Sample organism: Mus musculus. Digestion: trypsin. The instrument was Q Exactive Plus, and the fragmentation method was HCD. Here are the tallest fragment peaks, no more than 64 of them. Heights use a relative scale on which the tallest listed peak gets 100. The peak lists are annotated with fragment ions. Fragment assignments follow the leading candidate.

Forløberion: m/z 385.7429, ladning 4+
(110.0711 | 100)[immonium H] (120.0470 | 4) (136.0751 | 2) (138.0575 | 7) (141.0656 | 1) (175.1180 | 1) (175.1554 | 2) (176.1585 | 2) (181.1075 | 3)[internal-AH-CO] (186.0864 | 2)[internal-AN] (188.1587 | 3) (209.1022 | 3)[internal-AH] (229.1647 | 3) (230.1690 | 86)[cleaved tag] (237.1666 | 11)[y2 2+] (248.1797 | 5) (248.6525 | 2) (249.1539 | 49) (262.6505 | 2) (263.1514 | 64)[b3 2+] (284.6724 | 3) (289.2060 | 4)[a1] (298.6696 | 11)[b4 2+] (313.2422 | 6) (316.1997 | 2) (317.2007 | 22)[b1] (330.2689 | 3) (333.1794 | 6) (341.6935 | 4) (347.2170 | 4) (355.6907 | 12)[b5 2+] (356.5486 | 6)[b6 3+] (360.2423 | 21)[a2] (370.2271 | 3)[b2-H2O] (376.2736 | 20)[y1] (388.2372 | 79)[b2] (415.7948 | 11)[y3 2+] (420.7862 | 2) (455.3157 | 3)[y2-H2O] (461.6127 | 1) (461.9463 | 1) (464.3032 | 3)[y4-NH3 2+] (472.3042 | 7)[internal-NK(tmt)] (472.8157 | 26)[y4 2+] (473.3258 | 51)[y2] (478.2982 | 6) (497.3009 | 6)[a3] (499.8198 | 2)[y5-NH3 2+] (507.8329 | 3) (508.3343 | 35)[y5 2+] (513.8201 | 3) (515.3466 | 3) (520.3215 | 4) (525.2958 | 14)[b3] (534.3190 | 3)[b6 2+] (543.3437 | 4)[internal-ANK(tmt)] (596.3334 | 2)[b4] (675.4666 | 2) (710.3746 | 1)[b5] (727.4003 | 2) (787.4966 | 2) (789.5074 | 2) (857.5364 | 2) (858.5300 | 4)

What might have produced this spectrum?
(tmt)-SAHANK(tmt)PK(tmt) (99%)

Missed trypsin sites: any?
No site was missed.

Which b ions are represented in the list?
b1, b2, b3, b4, b5 and b6.

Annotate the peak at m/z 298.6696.
Peak m/z 298.6696 -> b4 2+: the first 4 residues (SAHA), charge 2+.